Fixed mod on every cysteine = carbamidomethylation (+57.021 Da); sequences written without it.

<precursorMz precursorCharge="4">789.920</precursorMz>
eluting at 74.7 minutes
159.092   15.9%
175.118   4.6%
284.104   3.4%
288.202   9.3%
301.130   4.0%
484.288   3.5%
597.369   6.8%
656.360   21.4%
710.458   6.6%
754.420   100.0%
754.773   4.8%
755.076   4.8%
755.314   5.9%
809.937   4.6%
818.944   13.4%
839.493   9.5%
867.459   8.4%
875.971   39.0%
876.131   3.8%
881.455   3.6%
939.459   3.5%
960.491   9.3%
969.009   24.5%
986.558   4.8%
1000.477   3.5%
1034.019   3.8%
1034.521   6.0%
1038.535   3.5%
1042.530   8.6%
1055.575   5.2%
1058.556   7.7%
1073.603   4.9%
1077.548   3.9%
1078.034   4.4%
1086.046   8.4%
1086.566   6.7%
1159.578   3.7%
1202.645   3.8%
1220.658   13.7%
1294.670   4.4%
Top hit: KNQLLLEFSFWNEPVPRPGPNIYELR
How sure: 99%
PTMs: none; Explained intensity: 88%; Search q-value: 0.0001; Protein: Protein NipSnap homolog 2 (Nipsnap2, O55126); Protein's organism: Mus musculus
Interpreted peaks:
m/z 754.420: y13^2+
m/z 875.971: y15^2+
m/z 969.009: y16^2+
m/z 656.360: y11^2+
m/z 159.092: immonium W
m/z 1220.658: b10
m/z 818.944: y14^2+
m/z 839.493: b7
m/z 960.491: y16-NH3^2+
m/z 288.202: y2
m/z 1042.530: y17^2+
m/z 1086.046: y18^2+
m/z 867.459: y15-NH3^2+
m/z 1058.556: y9
m/z 597.369: b5
m/z 710.458: b6
m/z 1034.521: y17-NH3^2+ M+1
m/z 1055.575: b9-H2O
m/z 1073.603: b9
m/z 986.558: b8
m/z 175.118: y1
m/z 809.937: y14-H2O^2+
m/z 1294.670: y11-NH3
m/z 301.130: WN internal
m/z 1077.548: y18-NH3^2+
m/z 1202.645: b10-H2O
m/z 1034.019: y17-NH3^2+
m/z 1159.578: y19^2+
m/z 484.288: b4

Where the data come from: The specimen is from Mus musculus. The proteins had been digested by trypsin. Data were collected with HCD fragmentation on Orbitrap Fusion Lumos.